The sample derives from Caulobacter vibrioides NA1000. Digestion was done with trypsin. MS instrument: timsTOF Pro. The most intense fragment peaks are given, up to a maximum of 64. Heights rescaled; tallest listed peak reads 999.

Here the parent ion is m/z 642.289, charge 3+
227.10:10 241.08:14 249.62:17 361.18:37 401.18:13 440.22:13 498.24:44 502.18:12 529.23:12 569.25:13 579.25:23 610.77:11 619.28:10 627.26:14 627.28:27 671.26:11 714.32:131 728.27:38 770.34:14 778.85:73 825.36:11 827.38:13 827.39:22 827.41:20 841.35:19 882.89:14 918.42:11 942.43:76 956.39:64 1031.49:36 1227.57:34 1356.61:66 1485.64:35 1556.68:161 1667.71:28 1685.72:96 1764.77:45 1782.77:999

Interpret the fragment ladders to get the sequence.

The precursor has m/z 642.289 and charge 3+, which gives a neutral mass of 1923.845 Da.

y ladder, starting at 19.018 for water plus a proton, read from the C-terminus:
y ion 361.18: +342.16 = tentatively R + W, order unknown
y ion 498.24: +137.06 = H
y ion 627.28: +129.04 = E
y ion 714.32: +87.04 = S
y ion 827.39: +113.07 = L/I
y ion 942.43: +115.04 = D
y ion 1227.57: +285.14 = tentatively E + R, or V + W, order unknown
y ion 1356.61: +129.04 = E
y ion 1485.64: +129.03 = E
y ion 1556.68: +71.04 = A
y ion 1685.72: +129.04 = E
y ion 1782.77: +97.05 = P
Interval from the last y ion to the full peptide (MH+): 142.08 = a gap consistent with A + A

b series, N-terminal residue first, counted from a proton (1.007):
b ion 440.22: +439.21 = residues not identified by this step
b ion 569.25: +129.03 = E

These singly charged ions give only part of the sequence: <gap 142.08>PEAEE<gap 285.14>DLSEH<gap 342.16>. L is written for L/I.

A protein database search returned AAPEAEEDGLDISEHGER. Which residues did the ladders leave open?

142.08 Da is AA, whose residues add up to 142.074.
285.14 Da is DGL, whose residues add up to 285.132.
342.16 Da is GER, whose residues add up to 342.165.
Calculated mass 1923.845 Da; observed 1923.845 Da.

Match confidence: 0.99
Explained peaks:
227.10 internal PE
249.62 y4 2+
361.18 y3
440.22 b5
498.24 y4
569.25 b6
627.28 y5
714.32 y6
770.34 y14-NH3 2+
778.85 y14 2+
827.39 y7
882.89 y16-H2O 2+
918.42 y17-H2O 2+
942.43 y8
1227.57 y11
1356.61 y12
1485.64 y13
1556.68 y14
1667.71 y15-H2O
1685.72 y15
1764.77 y16-H2O
1782.77 y16